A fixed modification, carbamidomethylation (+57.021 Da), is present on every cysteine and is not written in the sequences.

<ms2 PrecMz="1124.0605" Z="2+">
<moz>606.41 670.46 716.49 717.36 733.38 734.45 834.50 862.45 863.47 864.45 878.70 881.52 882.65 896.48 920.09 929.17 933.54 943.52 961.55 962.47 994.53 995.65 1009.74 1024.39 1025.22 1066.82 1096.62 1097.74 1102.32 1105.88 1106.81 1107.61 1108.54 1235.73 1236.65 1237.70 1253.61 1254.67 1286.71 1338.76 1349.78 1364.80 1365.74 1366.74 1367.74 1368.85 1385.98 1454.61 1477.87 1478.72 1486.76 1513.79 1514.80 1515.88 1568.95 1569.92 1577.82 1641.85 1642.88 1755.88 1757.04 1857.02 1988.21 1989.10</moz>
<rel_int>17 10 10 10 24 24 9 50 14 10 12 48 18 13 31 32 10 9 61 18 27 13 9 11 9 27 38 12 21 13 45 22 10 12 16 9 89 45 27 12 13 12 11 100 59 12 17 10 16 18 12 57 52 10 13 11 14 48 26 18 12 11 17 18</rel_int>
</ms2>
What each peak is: y5 606.41, y6 734.45, y7 881.52, y8 994.53, y10 1286.71, y12 1514.80, b6 733.38, b7 862.45, b8 961.55, b10 1253.61, b11 1366.74, b12 1513.79, b13 1641.85, b14 1755.88, b14²⁺ 878.70, b15 1857.02, b15²⁺ 929.17, b8-H2O 943.52, b10-NH3 1236.65, b11-NH3 1349.78, a7 834.50, a8 933.54, a11 1338.76, y6-H2O or b6-NH3 716.49, y7 M+1 882.65, b8 M+1 962.47, y8 M+1 995.65, b10-NH3 M+1 1237.70, b10 M+1 1254.67, b11 M+1 1367.74, y12 M+1 1515.88, b13 M+1 1642.88, b14 M+1 1757.04
First choice: RFNVSEEVYEIFQNTMLK
Assignment confidence: very strong
Chemical formula: C101H155N25O31S; Share of listed intensity explained: 66%; Bonds covered: 9 of 17; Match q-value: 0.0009; Source protein: Transketolase (tkt, P66962); Protein's organism: Staphylococcus aureus; Measured neutral mass: 2246.106 Da

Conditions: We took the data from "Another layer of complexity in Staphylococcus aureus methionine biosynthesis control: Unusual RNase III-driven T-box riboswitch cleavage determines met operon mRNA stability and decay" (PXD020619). The sample comes from Staphylococcus aureus subsp. aureus str. Newman. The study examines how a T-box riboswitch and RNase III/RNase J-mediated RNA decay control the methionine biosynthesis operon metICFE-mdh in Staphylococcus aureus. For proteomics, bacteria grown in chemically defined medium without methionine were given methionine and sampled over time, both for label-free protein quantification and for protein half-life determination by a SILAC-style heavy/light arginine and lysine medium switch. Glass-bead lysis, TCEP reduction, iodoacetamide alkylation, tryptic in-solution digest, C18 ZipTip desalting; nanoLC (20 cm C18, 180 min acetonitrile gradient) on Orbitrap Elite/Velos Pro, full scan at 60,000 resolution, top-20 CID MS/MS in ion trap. Recorded for this sample: strain: Newman; material: cells; medium: chemically defined medium without methionine; treatment: methionine addition after methionine deprivation; dose: 10 mM methionine. Proteolysis was carried out with trypsin. Fragments were measured at unit resolution, so match them within 0.5 m/z.